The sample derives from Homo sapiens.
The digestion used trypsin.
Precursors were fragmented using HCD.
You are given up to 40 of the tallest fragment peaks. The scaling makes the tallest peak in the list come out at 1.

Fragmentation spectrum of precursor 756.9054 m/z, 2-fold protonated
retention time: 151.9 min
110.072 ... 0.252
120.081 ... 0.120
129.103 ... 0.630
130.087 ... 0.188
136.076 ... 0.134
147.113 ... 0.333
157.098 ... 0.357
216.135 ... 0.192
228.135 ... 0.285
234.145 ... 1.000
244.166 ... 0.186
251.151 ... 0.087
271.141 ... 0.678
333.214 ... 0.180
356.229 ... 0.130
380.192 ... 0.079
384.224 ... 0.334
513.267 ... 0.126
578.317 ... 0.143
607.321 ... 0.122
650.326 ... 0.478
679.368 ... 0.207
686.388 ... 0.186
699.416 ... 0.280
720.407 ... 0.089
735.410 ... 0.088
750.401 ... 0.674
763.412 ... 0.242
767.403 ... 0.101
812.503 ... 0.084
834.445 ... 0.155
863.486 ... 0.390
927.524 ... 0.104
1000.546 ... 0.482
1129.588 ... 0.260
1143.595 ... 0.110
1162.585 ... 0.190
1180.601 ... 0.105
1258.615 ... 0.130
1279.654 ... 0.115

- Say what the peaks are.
  147.113 (y(1) +K) | 234.145 (y(2) +S) | 333.214 (y(3) +V) | 578.317 (y(6) +SSA) | 679.368 (y(7) +T) | 750.401 (y(8) +A) | 863.486 (y(9) +I) | 1000.546 (y(10) +H) | 1129.588 (y(11) +E) | 157.098 (b(1) +[+43.0058]-L) | 271.141 (b(2) +N) | 384.224 (b(3) +L) | 513.267 (b(4) +E) | 650.326 (b(5) +H) | 763.412 (b(6) +I) | 834.445 (b(7) +A) | 1180.601 (b(11)) | 130.087 (y(1)-NH3) | 216.135 (y(2)-H2O) | 1162.585 (b(11)-H2O) | 129.103 (a(1)) | 356.229 (a(3)) | 228.135 (int(NL)) | 251.151 (int(HI)) | 380.192 (int(LEH)) | 110.072 (imm H)

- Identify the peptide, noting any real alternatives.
  [+43.0058]-LNLEHIATSSAVSK
Chance of being right: 0.99
Competing matches: n/a

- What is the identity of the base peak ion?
  m/z 234.145 is y(2): the last 2 residues (SK), charge 1+.

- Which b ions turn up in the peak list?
  b1, b2, b3, b4, b5, b6, b7 and b11.

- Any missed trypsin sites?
  Missed cleavages: none.